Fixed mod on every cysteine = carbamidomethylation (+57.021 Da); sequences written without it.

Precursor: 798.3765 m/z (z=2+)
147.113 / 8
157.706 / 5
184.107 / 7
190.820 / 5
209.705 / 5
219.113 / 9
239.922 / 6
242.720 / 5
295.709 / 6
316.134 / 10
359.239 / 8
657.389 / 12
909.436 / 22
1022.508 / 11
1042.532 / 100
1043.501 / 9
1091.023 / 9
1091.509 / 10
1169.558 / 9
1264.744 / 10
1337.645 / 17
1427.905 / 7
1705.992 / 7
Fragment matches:
147.113: y(1)+ +K
909.436: y(8)+
1022.508: y(9)+ +I
1169.558: y(10)+ +M(ox)
1337.645: y(12)+ +PA
316.134: int(PAM(ox))
What it could be:
1) (pyro)-QFPAM(ox)IDSFQDAVK	good
Modifications: cyclisation to pyroglutamate on the N-terminus and oxidation on M5 | Calculated mass: 1594.7337 Da | Precursor mass error: +2.9 ppm | Intensity explained: 26% | Bonds covered: 5 of 13 | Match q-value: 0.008 | Neutral mass: 1594.738 Da | Order not fixed by the main ion series: Q1-F2, P3-A4, D7-V13

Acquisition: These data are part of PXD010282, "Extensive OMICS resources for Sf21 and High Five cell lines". Organisms in this study: Spodoptera frugiperda and Trichoplusia ni. Experimental condition: strain: High Five; material: cells; extract: tryptic peptides, high pH reversed-phase prefractionated; method: MaxQuant Andromeda peak list, HCD FTMS. The digest was prepared with trypsin. Note that fragments of known charge are reported as if singly charged.